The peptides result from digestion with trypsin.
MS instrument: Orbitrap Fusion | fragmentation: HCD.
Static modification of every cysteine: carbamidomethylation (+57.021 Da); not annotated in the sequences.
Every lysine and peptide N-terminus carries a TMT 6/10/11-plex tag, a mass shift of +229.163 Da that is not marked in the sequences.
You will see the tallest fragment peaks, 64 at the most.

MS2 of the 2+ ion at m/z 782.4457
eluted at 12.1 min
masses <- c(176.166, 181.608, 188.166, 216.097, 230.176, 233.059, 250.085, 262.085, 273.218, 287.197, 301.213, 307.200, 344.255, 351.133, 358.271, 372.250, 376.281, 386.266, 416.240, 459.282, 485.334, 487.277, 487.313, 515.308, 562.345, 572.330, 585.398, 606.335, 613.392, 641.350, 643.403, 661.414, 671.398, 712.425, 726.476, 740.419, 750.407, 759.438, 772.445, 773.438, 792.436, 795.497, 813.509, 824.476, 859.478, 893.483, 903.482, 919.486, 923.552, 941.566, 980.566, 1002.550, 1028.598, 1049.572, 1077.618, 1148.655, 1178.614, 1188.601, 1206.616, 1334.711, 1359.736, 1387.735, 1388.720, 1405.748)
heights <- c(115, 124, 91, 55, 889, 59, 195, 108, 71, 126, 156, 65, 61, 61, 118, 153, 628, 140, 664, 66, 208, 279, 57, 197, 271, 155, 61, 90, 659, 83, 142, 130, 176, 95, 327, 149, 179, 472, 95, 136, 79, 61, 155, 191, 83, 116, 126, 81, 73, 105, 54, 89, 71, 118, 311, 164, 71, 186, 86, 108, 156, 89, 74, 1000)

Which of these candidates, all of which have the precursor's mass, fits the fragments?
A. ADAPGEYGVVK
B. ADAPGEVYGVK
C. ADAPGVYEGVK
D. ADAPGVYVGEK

D; ADAPGVYVGEK. Ion types: b and y; matched: 10 for A, 10 for B, 14 for C and 16 for D.

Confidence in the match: 99%
Peaks accounted for: 273.218 -> a(1), 301.213 -> b(1), 376.281 -> y(1), 416.240 -> b(2), 459.282 -> a(3), 487.277 -> b(3), 487.313 -> y(2)-H2O, 562.345 -> y(3), 641.350 -> b(5), 643.403 -> y(4)-H2O, 661.414 -> y(4), 712.425 -> a(6), 740.419 -> b(6), 773.438 -> p-H2O++, 824.476 -> y(5), 903.482 -> b(7), 923.552 -> y(6), 980.566 -> y(7), 1002.550 -> b(8), 1077.618 -> y(8), 1148.655 -> y(9), 1188.601 -> b(10)